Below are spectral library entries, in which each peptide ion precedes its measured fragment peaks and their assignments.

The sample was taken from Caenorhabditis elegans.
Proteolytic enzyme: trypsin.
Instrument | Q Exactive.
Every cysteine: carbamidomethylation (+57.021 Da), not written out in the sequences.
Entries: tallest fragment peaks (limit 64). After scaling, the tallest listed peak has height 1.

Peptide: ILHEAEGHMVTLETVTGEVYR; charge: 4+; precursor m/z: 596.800
m/z: 173.128, height: 0.07
m/z: 175.119, height: 0.12, ann: y1
m/z: 195.076, height: 0.04
m/z: 199.181, height: 0.28, ann: a2
m/z: 213.087, height: 0.04
m/z: 215.139, height: 0.05, ann: int(TL)
m/z: 227.176, height: 0.09, ann: b2
m/z: 230.114, height: 0.03
m/z: 244.093, height: 0.06
m/z: 249.988, height: 0.03
m/z: 267.109, height: 0.04, ann: int(HE)
m/z: 267.999, height: 0.06
m/z: 275.208, height: 0.05
m/z: 288.119, height: 0.04, ann: int(TGE)
m/z: 321.156, height: 0.07, ann: y2-17
m/z: 338.181, height: 0.13, ann: y2
m/z: 356.070, height: 0.04
m/z: 357.067, height: 0.07
m/z: 362.684, height: 0.06, ann: y6(2+)
m/z: 364.234, height: 0.08, ann: b3
m/z: 430.223, height: 0.06
m/z: 437.251, height: 0.25, ann: y3
m/z: 444.224, height: 0.11, ann: b8(2+)
m/z: 473.938, height: 0.07
m/z: 487.711, height: 0.12
m/z: 496.716, height: 0.05
m/z: 509.742, height: 0.15, ann: b9(2+)
m/z: 544.256, height: 0.07
m/z: 546.298, height: 0.08, ann: b5-18
m/z: 553.259, height: 0.05
m/z: 559.274, height: 0.12, ann: b10(2+)
m/z: 566.295, height: 0.19, ann: y4
m/z: 581.819, height: 0.14
m/z: 588.294, height: 0.05
m/z: 600.796, height: 0.40, ann: b11-18(2+)
m/z: 609.801, height: 0.26, ann: b11(2+)
m/z: 617.340, height: 0.10
m/z: 623.315, height: 0.71, ann: y5
m/z: 657.337, height: 0.17, ann: b12-18(2+)
m/z: 659.877, height: 0.25
m/z: 660.857, height: 0.26
m/z: 666.347, height: 0.08, ann: b12(2+)
m/z: 707.359, height: 0.08
m/z: 717.383, height: 0.05
m/z: 724.363, height: 1.00, ann: y6
m/z: 730.863, height: 0.22, ann: b13(2+)
m/z: 743.477, height: 0.05
m/z: 772.382, height: 0.27, ann: b14-18(2+)
m/z: 775.427, height: 0.08
m/z: 781.405, height: 0.17
m/z: 794.437, height: 0.07
m/z: 814.509, height: 0.05
m/z: 823.431, height: 0.09, ann: y7
m/z: 843.918, height: 0.02
m/z: 859.444, height: 0.03, ann: a8
m/z: 887.433, height: 0.05, ann: b8
m/z: 907.516, height: 0.05
m/z: 959.587, height: 0.07
m/z: 977.565, height: 0.04
m/z: 978.567, height: 0.09
m/z: 1049.606, height: 0.07
m/z: 1117.540, height: 0.12, ann: b10
m/z: 1318.716, height: 0.05
m/z: 1319.738, height: 0.07
How sure: very strong, 99%